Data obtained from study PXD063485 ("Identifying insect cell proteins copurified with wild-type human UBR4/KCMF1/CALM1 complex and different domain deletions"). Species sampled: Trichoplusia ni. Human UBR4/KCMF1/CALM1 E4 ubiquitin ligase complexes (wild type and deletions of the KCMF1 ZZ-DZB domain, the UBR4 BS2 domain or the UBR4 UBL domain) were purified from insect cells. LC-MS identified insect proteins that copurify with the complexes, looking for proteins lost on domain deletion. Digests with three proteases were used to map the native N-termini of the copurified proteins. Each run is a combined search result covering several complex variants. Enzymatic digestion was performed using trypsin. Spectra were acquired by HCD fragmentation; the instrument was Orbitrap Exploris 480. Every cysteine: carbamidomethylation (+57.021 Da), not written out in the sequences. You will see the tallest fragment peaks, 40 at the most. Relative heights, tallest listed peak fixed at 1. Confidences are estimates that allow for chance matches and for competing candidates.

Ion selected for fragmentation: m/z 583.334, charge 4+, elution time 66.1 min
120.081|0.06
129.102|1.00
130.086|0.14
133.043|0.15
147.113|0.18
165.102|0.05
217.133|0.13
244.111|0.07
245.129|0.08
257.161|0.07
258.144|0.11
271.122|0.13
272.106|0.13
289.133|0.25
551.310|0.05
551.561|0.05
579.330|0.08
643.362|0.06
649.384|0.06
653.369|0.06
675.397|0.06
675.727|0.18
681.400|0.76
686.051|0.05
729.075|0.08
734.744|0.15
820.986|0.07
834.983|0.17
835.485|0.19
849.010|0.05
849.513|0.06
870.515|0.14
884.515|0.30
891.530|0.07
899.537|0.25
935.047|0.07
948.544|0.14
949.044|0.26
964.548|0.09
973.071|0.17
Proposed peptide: KCPFTGNVSIRGRILTGVVQK
Match confidence: 0.90
Other possibilities: none in contention
Monoisotopic mass: 2329.3053 Da | Explained intensity: 66% | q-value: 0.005 | Protein match: Small ribosomal subunit protein uS17 (LOC113499276, A0A7E5W4F0) | Taxon: Trichoplusia ni | Measured neutral mass: 2329.307 Da | Order taken from the database: G6-V19
Peaks accounted for: 129.102 y1-H2O, 681.400 y19+++, 289.133 b2, 899.537 y17++, 147.113 y1, 973.071 y18++, 133.043 C(cam) immonium, 734.744 y20+++, 130.086 y1-NH3, 272.106 b2-NH3, 271.122 b2-H2O, 217.133 PF-CO internal, 258.144 y2-NH3, 964.548 y18-NH3++, 245.129 PF internal, 257.161 y2-H2O, 849.513 y16++ 13C, 120.081 F immonium, 686.051 b19+++, 849.010 y16++, 551.561 y20++++ 13C, 551.310 y20++++